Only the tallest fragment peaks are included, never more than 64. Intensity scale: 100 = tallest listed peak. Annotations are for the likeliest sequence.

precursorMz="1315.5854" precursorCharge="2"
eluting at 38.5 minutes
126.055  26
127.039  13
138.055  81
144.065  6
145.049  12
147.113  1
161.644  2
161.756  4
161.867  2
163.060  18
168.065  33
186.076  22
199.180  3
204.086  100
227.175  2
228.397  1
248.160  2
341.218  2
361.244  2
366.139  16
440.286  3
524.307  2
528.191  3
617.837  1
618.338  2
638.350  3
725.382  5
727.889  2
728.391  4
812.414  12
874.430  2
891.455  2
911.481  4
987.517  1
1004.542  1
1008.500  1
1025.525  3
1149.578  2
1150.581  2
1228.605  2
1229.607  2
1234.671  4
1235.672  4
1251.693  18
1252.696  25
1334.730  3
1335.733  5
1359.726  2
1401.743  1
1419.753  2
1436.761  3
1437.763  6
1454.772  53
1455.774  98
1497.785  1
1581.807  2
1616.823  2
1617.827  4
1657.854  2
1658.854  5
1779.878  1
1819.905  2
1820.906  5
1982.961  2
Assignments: y1 +K (147.113), y2 +T (248.160), y3 +L (361.244), y4 +Y (524.307), y5 +N (638.350), y6 +S (725.382), y7 +S (812.414), y8 +V (911.481), y9 +N (1025.525), b2 +LL (227.175), b3 +N (341.218), b4 +V (440.286), b7 +SSN (728.391), b8 +Y (891.455), b9 +L (1004.542), y9-NH3 (1008.500), b8-NH3 (874.430), b9-NH3 (987.517), a2 (199.180), HexNAc fragment oxonium (138.055), HexNAc fragment oxonium (144.065), HexNAc-2H2O oxonium (168.065), HexNAc-H2O oxonium (186.076), HexNAc oxonium (204.086), HexHexNAc oxonium (366.139), Hex2HexNAc oxonium (528.191), Y1 2+ (727.889), Y0 (1251.693), Y1 (1454.772), Y2 (1657.854), Y3 (1819.905), Y0 isotope (1252.696)
Peptide: LLN[+1378.4757]VSSNYLTK
How sure: high, 90%
Mods: an N-glycan of composition HexNAc2Hex6 on N3
Molecular formula: C108H180N16O58
Mass error: -2.5 ppm
Bond coverage: 9 of 10
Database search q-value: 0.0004

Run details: Species listed for the study: Spodoptera frugiperda and Trichoplusia ni. The sample: strain: Sf9; material: whole cell lysate; medium: IPL-41 medium without additives; time: 4 days; extract: tryptic glycopeptides, IP-HILIC enriched; fraction: IP-HILIC fraction 35. The peptides come from proteins digested with trypsin. Instrument used: Orbitrap Exploris 480.